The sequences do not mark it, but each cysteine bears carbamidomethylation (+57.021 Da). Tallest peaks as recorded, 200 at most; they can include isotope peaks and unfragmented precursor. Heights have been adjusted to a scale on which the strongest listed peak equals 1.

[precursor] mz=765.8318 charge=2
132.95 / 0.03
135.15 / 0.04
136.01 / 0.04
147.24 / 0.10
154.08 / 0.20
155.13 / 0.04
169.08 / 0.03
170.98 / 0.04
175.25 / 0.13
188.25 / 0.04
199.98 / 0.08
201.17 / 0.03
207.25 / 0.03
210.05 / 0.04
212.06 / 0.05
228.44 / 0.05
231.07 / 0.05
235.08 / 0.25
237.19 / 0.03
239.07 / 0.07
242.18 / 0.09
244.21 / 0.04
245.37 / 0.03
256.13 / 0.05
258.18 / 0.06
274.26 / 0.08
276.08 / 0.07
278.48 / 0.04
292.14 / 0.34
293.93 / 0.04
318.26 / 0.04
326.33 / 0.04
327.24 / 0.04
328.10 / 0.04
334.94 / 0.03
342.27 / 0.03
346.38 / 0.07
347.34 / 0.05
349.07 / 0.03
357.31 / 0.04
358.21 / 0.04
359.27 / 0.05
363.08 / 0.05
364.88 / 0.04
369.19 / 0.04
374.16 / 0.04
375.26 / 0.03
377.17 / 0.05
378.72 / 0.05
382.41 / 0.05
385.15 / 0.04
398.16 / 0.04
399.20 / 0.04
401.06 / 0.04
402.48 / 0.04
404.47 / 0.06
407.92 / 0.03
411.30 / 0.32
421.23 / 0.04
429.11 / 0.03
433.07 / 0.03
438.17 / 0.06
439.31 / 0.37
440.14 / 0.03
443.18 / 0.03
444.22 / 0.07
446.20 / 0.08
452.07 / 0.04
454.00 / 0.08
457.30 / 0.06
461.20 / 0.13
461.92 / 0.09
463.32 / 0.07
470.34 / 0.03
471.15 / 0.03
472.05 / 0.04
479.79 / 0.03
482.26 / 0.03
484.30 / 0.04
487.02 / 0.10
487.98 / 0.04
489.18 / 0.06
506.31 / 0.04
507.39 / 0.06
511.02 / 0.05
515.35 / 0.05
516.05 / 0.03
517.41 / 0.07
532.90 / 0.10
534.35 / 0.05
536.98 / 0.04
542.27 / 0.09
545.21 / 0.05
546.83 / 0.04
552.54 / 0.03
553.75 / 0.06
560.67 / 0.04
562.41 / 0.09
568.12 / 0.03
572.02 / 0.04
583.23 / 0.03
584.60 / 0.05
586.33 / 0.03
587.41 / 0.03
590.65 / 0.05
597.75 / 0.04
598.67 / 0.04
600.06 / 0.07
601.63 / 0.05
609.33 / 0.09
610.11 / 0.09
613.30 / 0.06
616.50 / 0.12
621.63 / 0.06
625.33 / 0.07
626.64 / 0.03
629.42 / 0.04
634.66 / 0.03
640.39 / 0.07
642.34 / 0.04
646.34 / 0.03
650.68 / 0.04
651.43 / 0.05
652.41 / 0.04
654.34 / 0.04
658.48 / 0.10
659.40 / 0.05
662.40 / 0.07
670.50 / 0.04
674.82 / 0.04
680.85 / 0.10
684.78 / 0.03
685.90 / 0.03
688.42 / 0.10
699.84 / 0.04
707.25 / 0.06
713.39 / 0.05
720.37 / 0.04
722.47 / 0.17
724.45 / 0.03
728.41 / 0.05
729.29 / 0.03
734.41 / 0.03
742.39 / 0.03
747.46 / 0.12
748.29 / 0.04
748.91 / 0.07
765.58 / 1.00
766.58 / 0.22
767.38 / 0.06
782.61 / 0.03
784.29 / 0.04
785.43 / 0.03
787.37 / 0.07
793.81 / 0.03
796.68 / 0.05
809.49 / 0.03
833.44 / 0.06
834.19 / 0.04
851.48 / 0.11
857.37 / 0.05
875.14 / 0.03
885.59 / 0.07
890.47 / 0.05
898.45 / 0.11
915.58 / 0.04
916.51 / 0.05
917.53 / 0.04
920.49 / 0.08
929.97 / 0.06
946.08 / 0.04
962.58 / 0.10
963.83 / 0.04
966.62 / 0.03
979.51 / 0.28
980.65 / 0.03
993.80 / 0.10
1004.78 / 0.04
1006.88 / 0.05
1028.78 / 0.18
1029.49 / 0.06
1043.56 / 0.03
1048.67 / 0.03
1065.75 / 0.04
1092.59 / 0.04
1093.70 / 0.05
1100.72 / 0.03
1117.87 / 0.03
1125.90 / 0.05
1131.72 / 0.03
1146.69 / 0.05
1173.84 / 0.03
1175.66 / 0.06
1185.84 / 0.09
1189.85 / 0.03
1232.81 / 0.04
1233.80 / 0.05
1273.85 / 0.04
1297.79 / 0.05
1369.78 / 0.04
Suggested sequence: SM(ox)GFIQENM(ox)DAQK (confident, 99%)
Mods: oxidation on M2 and oxidation on M9; Calculated monoisotopic mass: 1529.6490 Da; Error: +0.0 ppm; Matched intensity: 20%; Bonds covered: 9 of 12; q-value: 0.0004; Species: Deinococcus radiodurans; Precursor neutral mass: 1529.649 Da
Explained peaks: b4 at 439.31 | b3 at 292.14 | a4 at 411.30 | y8 at 979.51 | b2 at 235.08 | y6 at 722.47 | y4 at 461.20 | y7 at 851.48 | y1 at 147.24 | b3-H2O at 274.26 | b6-H2O at 662.40 | y3 at 346.38 | b5-H2O at 534.35 | y9 at 1092.59 | b4-H2O at 421.23 | y8 isotope at 980.65 | b4 isotope at 440.14 | b7 at 809.49 | y4-H2O at 443.18 | a2 at 207.25 | b5 at 552.54

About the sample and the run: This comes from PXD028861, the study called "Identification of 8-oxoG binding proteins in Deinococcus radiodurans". Taxon: Deinococcus radiodurans R1 = ATCC 13939 = DSM 20539. Recorded for this sample: strain: R1 (ATCC 13939); material: whole-cell lysate; genotype: wild type; treatment: 8-oxoG-modified RNA bait; medium: TGY; time: harvested at OD600 0.8; extract: RNA affinity pull-down eluate. The protease here was trypsin. Ions fragmented via HCD. Expect fragment mass errors of up to 0.5 m/z.